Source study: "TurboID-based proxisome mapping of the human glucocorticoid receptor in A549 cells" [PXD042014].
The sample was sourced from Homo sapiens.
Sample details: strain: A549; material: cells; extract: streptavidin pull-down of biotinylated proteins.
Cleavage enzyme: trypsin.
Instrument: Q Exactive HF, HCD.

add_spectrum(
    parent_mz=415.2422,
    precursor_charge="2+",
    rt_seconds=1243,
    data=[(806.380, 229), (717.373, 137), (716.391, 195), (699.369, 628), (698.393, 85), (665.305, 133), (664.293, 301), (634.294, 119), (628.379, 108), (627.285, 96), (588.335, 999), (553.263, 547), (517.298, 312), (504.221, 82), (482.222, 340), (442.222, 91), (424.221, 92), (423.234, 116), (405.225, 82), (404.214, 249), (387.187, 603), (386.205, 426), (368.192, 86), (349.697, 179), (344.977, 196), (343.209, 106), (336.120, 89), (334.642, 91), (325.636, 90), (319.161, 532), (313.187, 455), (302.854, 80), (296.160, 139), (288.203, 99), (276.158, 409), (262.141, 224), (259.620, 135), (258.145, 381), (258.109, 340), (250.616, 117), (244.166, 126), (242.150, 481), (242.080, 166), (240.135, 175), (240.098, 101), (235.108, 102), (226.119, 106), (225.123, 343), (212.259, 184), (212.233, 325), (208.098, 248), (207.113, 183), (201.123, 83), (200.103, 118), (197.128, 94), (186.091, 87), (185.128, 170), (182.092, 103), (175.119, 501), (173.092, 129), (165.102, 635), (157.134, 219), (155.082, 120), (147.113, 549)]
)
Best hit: LQALQEK
Posterior probability: 99%
Modified residues: none | Elemental formula: C36H64N10O12 | Calculated mass: 828.4705 Da | Explained intensity: 48% | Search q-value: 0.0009 | Protein: Protein SREK1IP1 (SREK1IP1, Q8N9Q2) | Protein's organism: Homo sapiens | Neutral mass: 828.470 Da
Identified fragments: 147.113 y(1), 276.158 y(2), 404.214 y(3), 517.298 y(4), 588.335 y(5), 716.391 y(6), 242.150 b(2), 313.187 b(3), 258.145 y(2)-H2O, 386.205 y(3)-H2O, 387.187 y(3)-NH3, 699.369 y(6)-NH3, 349.697 y(6)-H2O(2+), 225.123 b(2)-NH3, 296.160 b(3)-NH3, 157.134 int(AL-CO), 185.128 int(AL), 200.103 int(QA), 240.098 int(QE-H2O), 258.109 int(QE)